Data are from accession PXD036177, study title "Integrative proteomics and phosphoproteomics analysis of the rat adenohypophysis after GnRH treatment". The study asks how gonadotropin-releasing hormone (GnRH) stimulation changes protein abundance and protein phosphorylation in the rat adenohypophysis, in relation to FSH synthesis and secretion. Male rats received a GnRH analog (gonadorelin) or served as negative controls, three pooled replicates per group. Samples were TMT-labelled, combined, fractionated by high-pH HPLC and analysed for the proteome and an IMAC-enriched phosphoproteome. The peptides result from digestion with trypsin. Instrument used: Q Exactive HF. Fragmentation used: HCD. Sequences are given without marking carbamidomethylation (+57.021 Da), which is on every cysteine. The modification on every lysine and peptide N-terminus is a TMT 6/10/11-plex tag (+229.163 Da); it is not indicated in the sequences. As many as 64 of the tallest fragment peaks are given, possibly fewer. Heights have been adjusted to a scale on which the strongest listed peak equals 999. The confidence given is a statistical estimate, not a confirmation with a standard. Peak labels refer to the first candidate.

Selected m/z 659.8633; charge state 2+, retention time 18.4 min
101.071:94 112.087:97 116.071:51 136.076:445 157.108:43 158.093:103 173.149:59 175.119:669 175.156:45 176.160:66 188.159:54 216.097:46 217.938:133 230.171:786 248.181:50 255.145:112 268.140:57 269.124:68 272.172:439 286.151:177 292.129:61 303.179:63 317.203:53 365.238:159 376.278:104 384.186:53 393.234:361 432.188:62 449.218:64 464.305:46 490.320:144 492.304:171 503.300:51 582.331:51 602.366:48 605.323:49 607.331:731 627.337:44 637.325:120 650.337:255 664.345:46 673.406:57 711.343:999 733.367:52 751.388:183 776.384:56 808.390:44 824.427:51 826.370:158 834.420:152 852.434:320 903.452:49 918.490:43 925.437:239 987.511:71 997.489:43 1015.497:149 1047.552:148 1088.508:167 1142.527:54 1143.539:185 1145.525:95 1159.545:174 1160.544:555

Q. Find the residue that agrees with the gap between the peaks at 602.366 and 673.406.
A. The separation is 71.040, consistent with alanine (A) at residue mass 71.037.

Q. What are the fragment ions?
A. 112.087 (immonium R-NH3); 157.108 (y(1)-H2O); 158.093 (y(1)-NH3); 175.119 (y(1)); 230.171 (tag ion); 255.145 (y(2)-NH3); 272.172 (y(2)); 317.203 (b(1)); 384.186 (y(3)-NH3); 503.300 (b(3)); 602.366 (b(4)); 673.406 (b(5)); 903.452 (y(9)); 1047.552 (b(9))

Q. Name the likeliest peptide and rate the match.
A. SVSVATGSEPR
Confidence: almost certain